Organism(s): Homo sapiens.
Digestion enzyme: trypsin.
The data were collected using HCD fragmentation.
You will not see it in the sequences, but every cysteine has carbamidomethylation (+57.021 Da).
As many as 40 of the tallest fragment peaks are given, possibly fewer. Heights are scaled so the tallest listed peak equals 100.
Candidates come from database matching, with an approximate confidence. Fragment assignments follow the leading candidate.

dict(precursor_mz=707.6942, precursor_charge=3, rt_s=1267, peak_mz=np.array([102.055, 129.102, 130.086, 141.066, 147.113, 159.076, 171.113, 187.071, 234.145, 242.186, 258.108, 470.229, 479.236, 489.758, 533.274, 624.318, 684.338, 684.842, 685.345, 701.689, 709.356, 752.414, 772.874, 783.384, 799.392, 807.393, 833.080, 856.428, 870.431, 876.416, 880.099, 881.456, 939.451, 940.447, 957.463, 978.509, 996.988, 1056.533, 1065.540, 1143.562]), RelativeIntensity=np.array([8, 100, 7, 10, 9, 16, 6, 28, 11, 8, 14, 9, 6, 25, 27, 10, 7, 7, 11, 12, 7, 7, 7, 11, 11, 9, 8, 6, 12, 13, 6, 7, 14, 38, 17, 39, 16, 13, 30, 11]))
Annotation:
102.055	imm(E)
129.102	y1-H2O
130.086	y1-NH3
141.066	internal-AS-H2O
147.113	y1
159.076	internal-AS
171.113	internal-LG
187.071	internal-GE
234.145	y2
242.186	b2
258.108	internal-AGE
470.229	b11-H2O++
479.236	b11++
489.758	y9++
533.274	y10++
624.318	y6
701.689	precursor-H2O+++
752.414	y7
783.384	y16++
799.392	b9
870.431	b10
876.416	y18++
881.456	y8
939.451	b11-H2O
940.447	y20++
957.463	b11
978.509	y9
996.988	y21++
1056.533	b12
1065.540	y10
1143.562	b13
Sequences that fit:
1) KLGAGEGGEASVSPEKTSTTSK (prob. 0.99)
Elemental formula: C87H149N25O36
Precursor mass error: +0.5 ppm
Bond coverage: 14 of 21
Protein's organism: Homo sapiens
Precursor neutral mass: 2120.061 Da
Order not fixed by the main ion series: G3-A4, G5-E6, G7-E9, T17-T20